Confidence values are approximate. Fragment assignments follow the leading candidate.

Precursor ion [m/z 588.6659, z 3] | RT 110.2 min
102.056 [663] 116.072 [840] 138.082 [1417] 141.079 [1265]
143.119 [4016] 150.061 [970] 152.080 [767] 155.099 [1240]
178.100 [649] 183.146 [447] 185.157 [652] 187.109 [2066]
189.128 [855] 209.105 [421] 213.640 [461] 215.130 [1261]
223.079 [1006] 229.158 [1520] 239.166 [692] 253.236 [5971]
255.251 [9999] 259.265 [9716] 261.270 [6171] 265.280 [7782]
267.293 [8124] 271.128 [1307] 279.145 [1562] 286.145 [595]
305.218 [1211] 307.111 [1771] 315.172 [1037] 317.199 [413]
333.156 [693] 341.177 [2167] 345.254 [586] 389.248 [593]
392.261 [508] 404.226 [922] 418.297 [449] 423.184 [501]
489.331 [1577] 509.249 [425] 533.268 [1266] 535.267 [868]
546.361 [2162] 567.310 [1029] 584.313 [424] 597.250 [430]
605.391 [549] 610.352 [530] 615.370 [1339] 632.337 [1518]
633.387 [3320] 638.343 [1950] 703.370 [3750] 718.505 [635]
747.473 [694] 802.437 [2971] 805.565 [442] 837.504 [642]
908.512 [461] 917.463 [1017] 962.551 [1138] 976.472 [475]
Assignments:
* 404.226 = y3
* 533.268 = y4
* 632.337 = y5
* 703.370 = y6
* 802.437 = y7
* 917.463 = y8
* 638.343 = y12++
* 418.297 = b1
* 489.331 = b2
* 546.361 = b3
* 633.387 = b4
* 962.551 = b7
* 615.370 = b4-H2O
* 605.391 = a4
* 102.056 = imm. E
Likeliest peptide: (+304.21)-LAGSLTDVAVETQR (confidence 0.99)
Mods: a TMTpro tag on the N-terminus | Elemental formula: C69[13C]7H131N19[15N]2O26 | Precursor error: +0.5 ppm | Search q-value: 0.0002 | Residues the ladder does not order: L5-T6, T12-R14

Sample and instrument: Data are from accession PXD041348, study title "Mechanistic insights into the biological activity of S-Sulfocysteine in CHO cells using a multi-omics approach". The biological source of the sample is Cricetulus griseus. Digested with trypsin. Source instrument: timsTOF Pro.